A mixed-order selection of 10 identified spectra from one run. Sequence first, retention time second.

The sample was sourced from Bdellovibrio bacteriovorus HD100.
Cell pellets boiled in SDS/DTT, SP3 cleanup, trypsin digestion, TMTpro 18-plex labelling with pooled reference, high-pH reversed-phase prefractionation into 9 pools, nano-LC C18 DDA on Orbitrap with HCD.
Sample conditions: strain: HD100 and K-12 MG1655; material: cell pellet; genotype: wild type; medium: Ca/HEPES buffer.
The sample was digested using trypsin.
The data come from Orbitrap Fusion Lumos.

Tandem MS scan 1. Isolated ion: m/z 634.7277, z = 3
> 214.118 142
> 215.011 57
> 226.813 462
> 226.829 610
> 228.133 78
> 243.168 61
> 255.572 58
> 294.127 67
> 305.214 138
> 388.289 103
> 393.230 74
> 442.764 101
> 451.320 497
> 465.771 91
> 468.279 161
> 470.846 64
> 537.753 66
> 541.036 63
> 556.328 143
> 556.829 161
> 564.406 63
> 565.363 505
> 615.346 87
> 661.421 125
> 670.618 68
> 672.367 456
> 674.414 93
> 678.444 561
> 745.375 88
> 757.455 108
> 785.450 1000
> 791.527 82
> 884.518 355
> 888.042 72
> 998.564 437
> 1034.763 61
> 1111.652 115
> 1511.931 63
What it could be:
1) (tmtpro)-YFGLVNLILNK(tmtpro) (99%)
Peak labels:
* 214.12 = int(VN)
* 228.13 = int(NL)
* 305.21 = cleaved tag
* 451.32 = y1
* 468.28 = b1
* 565.36 = y2
* 615.35 = b2
* 661.42 = y3-NH3
* 672.37 = b3
* 678.44 = y3
* 757.46 = a4
* 785.45 = b4
* 791.53 = y4
* 884.52 = b5
* 998.56 = b6
* 1111.65 = b7
RT (min): 95.2

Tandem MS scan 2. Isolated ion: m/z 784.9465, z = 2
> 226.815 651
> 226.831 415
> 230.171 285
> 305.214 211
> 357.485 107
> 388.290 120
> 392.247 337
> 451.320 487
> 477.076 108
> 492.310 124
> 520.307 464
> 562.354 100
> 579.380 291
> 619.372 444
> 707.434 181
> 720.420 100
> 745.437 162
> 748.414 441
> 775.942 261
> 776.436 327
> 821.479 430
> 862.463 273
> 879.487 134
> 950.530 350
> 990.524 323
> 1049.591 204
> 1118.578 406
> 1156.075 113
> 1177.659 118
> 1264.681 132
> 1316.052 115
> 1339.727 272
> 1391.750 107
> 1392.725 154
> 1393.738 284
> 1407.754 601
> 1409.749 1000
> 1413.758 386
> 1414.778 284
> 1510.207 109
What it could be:
1) (tmtpro)-SQVENQQK(tmtpro) (99%)
Peak labels:
* 305.21 = cleaved tag
* 392.25 = b1
* 451.32 = y1
* 492.31 = a2
* 520.31 = b2
* 562.35 = y2-NH3
* 579.38 = y2
* 619.37 = b3
* 707.43 = y3
* 720.42 = a4
* 748.41 = b4
* 775.94 = parent-H2O^2
* 776.44 = parent-NH3^2
* 821.48 = y4
* 862.46 = b5
* 950.53 = y5
* 990.52 = b6
* 1049.59 = y6
* 1118.58 = b7
* 1177.66 = y7
RT (min): 33.0

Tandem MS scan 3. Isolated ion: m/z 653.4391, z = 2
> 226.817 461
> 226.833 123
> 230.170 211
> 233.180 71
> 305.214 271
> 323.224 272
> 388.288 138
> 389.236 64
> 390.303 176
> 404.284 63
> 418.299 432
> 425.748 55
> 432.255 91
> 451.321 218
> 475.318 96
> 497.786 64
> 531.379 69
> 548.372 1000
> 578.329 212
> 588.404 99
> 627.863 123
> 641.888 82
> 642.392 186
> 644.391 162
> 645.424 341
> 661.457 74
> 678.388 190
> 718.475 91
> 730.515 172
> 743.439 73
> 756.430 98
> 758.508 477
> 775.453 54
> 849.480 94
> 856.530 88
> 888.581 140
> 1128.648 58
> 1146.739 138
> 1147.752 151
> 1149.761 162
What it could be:
1) (tmtpro)-IGLGIPK(tmtpro) (99%)
Peak labels:
* 305.21 = cleaved tag
* 390.30 = a1
* 418.30 = b1
* 451.32 = y1
* 475.32 = b2
* 548.37 = y2
* 588.40 = b3
* 645.42 = b4
* 661.46 = y3
* 718.48 = y4
* 730.52 = a5
* 758.51 = b5
* 888.58 = y6
RT (min): 72.4

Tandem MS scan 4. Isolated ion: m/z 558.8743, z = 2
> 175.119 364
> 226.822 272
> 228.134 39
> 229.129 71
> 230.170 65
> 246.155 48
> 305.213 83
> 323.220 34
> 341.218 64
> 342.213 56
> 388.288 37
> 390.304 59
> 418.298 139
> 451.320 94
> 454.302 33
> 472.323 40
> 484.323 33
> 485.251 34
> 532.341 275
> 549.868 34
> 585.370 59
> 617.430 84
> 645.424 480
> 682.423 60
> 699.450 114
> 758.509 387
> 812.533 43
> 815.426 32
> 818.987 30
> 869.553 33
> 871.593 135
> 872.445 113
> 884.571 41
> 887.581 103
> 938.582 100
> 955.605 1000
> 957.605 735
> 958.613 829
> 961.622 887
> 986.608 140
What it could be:
1) (tmtpro)-LNLLLAR (99%)
Peak labels:
* 175.12 = y1
* 229.13 = y2-NH3
* 246.16 = y2
* 305.21 = cleaved tag
* 341.22 = int(NLL)
* 342.21 = y3-NH3
* 390.30 = a1
* 418.30 = b1
* 454.30 = int(NLLL)
* 472.32 = y4
* 532.34 = b2
* 549.87 = parent-H2O^2
* 617.43 = a3
* 645.42 = b3
* 682.42 = y6-NH3
* 699.45 = y6
* 758.51 = b4
* 871.59 = b5
RT (min): 81.1

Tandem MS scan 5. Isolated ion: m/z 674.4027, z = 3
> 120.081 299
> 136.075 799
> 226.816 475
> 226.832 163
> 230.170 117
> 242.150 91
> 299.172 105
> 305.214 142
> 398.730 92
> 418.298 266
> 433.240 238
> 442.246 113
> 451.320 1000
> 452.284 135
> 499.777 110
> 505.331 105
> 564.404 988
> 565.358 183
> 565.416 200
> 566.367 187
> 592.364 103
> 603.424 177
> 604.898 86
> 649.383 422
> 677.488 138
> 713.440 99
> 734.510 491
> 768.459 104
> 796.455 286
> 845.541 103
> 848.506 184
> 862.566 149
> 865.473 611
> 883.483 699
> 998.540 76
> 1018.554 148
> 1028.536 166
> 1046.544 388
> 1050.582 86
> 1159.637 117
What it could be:
1) (tmtpro)-LSSGFSYLQGILK(tmtpro) (99%)
Peak labels:
* 120.08 = immonium F
* 136.08 = immonium Y
* 242.15 = int(LQ)
* 299.17 = int(LQG)
* 305.21 = cleaved tag
* 418.30 = b1
* 451.32 = y1
* 505.33 = b2
* 564.40 = y2
* 592.36 = b3
* 649.38 = b4
* 677.49 = y3
* 734.51 = y4
* 768.46 = a5
* 796.46 = b5
* 845.54 = y5-NH3
* 862.57 = y5
* 865.47 = b6-H2O
* 883.48 = b6
* 1018.55 = a7
* 1028.54 = b7-H2O
* 1046.54 = b7
* 1159.64 = b8
RT (min): 90.0

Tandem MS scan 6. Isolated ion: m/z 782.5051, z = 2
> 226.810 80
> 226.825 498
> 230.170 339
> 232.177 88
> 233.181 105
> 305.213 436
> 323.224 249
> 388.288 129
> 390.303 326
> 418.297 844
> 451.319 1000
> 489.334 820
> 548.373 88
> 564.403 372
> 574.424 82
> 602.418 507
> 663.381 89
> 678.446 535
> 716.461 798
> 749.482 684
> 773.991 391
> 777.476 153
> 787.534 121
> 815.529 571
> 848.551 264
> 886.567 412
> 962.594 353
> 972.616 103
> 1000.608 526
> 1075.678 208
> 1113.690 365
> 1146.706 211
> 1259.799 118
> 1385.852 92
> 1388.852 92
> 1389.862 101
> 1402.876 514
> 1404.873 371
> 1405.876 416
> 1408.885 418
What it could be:
1) (tmtpro)-LALNVANIK(tmtpro) (95%)
Peak labels:
* 305.21 = cleaved tag
* 390.30 = a1
* 418.30 = b1
* 451.32 = y1
* 489.33 = b2
* 564.40 = y2
* 574.42 = a3
* 602.42 = b3
* 678.45 = y3
* 716.46 = b4
* 749.48 = y4
* 773.99 = parent-NH3^2
* 787.53 = a5
* 815.53 = b5
* 848.55 = y5
* 886.57 = b6
* 962.59 = y6
* 972.62 = a7
* 1000.61 = b7
* 1075.68 = y7
* 1113.69 = b8
* 1146.71 = y8
RT (min): 76.8

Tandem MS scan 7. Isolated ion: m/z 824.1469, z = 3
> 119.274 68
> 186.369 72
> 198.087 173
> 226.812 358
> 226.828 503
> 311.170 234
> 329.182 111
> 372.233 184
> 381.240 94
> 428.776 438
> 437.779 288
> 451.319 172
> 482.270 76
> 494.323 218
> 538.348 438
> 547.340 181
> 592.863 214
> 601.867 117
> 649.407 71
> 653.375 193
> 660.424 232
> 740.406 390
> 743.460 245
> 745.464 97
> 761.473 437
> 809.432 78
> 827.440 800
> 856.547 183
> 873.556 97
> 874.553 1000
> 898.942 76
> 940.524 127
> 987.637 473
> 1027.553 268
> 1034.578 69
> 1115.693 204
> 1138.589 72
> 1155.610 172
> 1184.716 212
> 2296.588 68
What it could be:
1) (tmtpro)-EIITLIQSIQSISSDSK(tmtpro) (99%)
Peak labels:
* 311.17 = int(IQS-H2O)
* 329.18 = int(IQS)
* 451.32 = y1
* 538.35 = y2
* 547.34 = b2
* 653.38 = y3
* 660.42 = b3
* 740.41 = y4
* 743.46 = b4-H2O
* 761.47 = b4
* 809.43 = y5-H2O
* 827.44 = y5
* 856.55 = b5-H2O
* 874.55 = b5
* 940.52 = y6
* 987.64 = b6
* 1027.55 = y7
* 1115.69 = b7
* 1138.59 = y8-NH3
* 1155.61 = y8
* 1184.72 = b8-H2O
RT (min): 95.6

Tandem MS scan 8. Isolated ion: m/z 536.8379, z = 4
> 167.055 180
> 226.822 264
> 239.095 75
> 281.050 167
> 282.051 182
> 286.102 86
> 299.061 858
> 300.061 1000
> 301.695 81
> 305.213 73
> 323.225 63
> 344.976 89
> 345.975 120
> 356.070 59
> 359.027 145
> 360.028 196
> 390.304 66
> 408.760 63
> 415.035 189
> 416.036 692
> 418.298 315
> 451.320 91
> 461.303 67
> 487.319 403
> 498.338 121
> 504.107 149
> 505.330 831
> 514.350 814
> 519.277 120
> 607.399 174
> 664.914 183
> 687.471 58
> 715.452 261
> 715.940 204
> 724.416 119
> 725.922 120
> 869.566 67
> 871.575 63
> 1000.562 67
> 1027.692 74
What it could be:
1) (tmtpro)-LSPLTDSVPK(tmtpro)PLLR (99%)
Peak labels:
* 305.21 = cleaved tag
* 390.30 = a1
* 418.30 = b1
* 487.32 = b2-H2O
* 498.34 = y4
* 505.33 = b2
* 514.35 = y6^2
* 607.40 = y8^2
* 664.91 = y9^2
* 715.45 = parent^3
* 1000.56 = b7-H2O
* 1027.69 = y6
RT (min): 78.4

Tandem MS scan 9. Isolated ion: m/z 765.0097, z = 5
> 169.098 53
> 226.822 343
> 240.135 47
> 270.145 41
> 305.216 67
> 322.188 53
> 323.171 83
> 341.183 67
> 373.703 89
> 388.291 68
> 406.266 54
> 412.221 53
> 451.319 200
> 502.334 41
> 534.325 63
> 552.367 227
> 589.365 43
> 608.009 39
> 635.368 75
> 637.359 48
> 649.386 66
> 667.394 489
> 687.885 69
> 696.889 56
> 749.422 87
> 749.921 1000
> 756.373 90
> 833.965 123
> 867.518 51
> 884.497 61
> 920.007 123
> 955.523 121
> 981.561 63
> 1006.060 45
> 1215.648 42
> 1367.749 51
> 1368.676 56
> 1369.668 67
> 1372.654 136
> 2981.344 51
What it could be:
1) (tmtpro)-TQTEQSSK(tmtpro)PATAATTSETPAATANTVDTK(tmtpro) (99%)
Peak labels:
* 169.10 = int(PA)
* 240.14 = int(PAA)
* 270.15 = int(PAT)
* 305.22 = cleaved tag
* 341.18 = int(PATA)
* 406.27 = b1
* 412.22 = int(PATAA)
* 451.32 = y1
* 534.33 = b2
* 552.37 = y2
* 635.37 = b3
* 649.39 = y3-H2O
* 667.39 = y3
* 687.89 = y11-H2O^2
* 696.89 = y11^2
* 749.42 = y4-NH3
* 749.92 = b8^2
* 833.97 = b10^2
* 867.52 = y5
* 884.50 = b11^2
* 920.01 = b12^2
* 955.52 = b13^2
* 981.56 = y6
* 1006.06 = b14^2
RT (min): 48.7

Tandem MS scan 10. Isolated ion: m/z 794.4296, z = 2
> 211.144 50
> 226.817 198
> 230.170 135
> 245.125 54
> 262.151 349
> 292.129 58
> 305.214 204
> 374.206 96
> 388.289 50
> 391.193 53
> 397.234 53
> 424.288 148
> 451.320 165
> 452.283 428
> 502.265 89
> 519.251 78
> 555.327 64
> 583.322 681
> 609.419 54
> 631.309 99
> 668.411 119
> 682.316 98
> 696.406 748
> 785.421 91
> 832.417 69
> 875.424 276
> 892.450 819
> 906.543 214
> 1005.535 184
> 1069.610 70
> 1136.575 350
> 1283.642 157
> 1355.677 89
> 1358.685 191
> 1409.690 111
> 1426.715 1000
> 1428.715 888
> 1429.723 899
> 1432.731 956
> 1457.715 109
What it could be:
1) (tmtpro)-FMIPLYQESR (99%)
Peak labels:
* 211.14 = int(IP)
* 245.13 = y2-NH3
* 262.15 = y2
* 292.13 = int(YQ)
* 305.21 = cleaved tag
* 374.21 = int(PLY)
* 391.19 = y3
* 424.29 = a1
* 452.28 = b1
* 502.27 = int(PLYQ)
* 519.25 = y4
* 555.33 = a2
* 583.32 = b2
* 631.31 = int(PLYQE)
* 668.41 = a3
* 682.32 = y5
* 696.41 = b3
* 785.42 = parent-H2O^2
* 875.42 = y7-NH3
* 892.45 = y7
* 906.54 = b5
* 1005.54 = y8
* 1069.61 = b6
* 1136.58 = y9
RT (min): 83.2